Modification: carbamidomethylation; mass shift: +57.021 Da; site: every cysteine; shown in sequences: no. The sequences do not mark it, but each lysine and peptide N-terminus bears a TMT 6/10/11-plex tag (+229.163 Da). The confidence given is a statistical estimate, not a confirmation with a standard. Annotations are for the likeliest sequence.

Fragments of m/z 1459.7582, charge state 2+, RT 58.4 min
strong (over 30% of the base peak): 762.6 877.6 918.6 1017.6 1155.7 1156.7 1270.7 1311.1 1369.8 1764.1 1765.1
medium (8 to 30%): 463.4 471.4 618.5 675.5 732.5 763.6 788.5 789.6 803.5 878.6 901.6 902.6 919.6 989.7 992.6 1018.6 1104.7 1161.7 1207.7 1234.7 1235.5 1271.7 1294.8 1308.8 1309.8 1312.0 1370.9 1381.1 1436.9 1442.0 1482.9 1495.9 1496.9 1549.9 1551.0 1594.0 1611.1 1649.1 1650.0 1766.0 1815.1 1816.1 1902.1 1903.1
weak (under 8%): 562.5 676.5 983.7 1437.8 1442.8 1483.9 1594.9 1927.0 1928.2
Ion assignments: 463.4 is y2, 562.5 is y3, 762.6 is y5, 877.6 is y6, 992.6 is y7, 1155.7 is y8, 1270.7 is y9, 1369.8 is y10, 1482.9 is y11, 1611.1 is y12, 1815.1 is y14, 1902.1 is y15, 471.4 is b2, 618.5 is b3, 732.5 is b5, 803.5 is b6, 918.6 is b7, 1017.6 is b8, 1104.7 is b9, 1161.7 is b10, 1308.8 is b11, 1436.9 is b12, 1549.9 is b13, 1649.1 is b14, 1764.1 is b15, 1927.0 is b16, 1594.0 is y12-NH3, 901.6 is b7-NH3, 989.7 is a8, 675.5 is b4 or y4, 763.6 is y5 isotope, 878.6 is y6 isotope, 919.6 is b7 isotope, 1018.6 is b8 isotope, 1156.7 is y8 isotope, 1271.7 is y9 isotope, 1309.8 is b11 isotope, 1370.9 is y10 isotope, 1437.8 is b12 isotope, 1483.9 is y11 isotope, 1551.0 is b13 isotope, 1594.9 is y12-NH3 isotope, 1650.0 is b14 isotope, 1765.1 is b15 isotope, 1816.1 is y14 isotope, 1903.1 is y15 isotope, 1928.2 is b16 isotope
Best match: IQFGGAN[Deamidated]VSGFQIVDYDDSLVSK
Confidence: 98%
Modifications: deamidation on N7
Precursor mass error: -3.3 ppm
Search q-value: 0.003
Precursor neutral mass: 2917.502 Da
Stretches of unproven order: I1-Q2, S19-L20, S22-K23

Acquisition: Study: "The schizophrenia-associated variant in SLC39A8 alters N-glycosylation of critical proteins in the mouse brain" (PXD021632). Peptides were produced with trypsin as the protease. Spectra from Orbitrap Fusion Lumos, fragmentation method CID. Expect fragment mass errors of up to 0.5 m/z.